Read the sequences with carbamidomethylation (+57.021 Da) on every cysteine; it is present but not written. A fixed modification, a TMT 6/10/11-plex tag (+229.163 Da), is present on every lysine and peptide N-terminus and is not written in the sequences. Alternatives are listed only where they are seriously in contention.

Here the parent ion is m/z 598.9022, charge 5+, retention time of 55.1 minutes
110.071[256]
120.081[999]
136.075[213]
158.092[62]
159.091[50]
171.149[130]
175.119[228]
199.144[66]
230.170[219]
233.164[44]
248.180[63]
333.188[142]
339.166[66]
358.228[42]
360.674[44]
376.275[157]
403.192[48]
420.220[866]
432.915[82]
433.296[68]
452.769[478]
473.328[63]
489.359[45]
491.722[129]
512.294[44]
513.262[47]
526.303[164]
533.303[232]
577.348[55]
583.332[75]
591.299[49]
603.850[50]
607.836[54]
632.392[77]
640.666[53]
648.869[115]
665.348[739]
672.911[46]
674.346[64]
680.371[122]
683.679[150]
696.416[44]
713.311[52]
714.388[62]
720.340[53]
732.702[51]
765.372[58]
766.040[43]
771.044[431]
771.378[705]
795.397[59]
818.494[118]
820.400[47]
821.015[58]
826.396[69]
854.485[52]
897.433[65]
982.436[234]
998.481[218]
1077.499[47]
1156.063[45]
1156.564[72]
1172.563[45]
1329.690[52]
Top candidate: KAMDFYDPARHEEFDFISGTR
Confidence in the match: 0.99
Formula: C129[13C]8H202N32[15N]2O39S; Monoisotopic mass: 2989.4798 Da; Share of listed intensity explained: 70%; Residues whose order the peaks leave open: K1-D4, P8-E12, G19-T20
Assigned peaks: imm H 110.071; imm F 120.081; imm Y 136.075; y(1)-NH3 158.092; y(1) 175.119; cleaved tag 230.170; y(3) 333.188; y(4)-NH3 403.192; y(4) 420.220; b(4) 2+ 452.769; b(5) 2+ 526.303; y(5) 533.303; int. PARHE 591.299; b(6) 2+ 607.836; b(12) 3+ 640.666; b(7) 2+ 665.348; y(6) 680.371; b(13) 3+ 683.679; int. PARHEE 720.340; b(14) 3+ 732.702; b(15) 3+ 771.044; b(15) 3+ M+1 771.378; y(7) 795.397; b(15) 2+ 1156.063; b(15) 2+ M+1 1156.564; b(7) 1329.690

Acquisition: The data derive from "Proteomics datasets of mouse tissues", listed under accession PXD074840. organism=Mus musculus. Recorded for this sample: strain: C57BL/6N; sex: male and female mixed in TMT set. The protease used was trypsin. Acquisition: HCD on Orbitrap Exploris 240.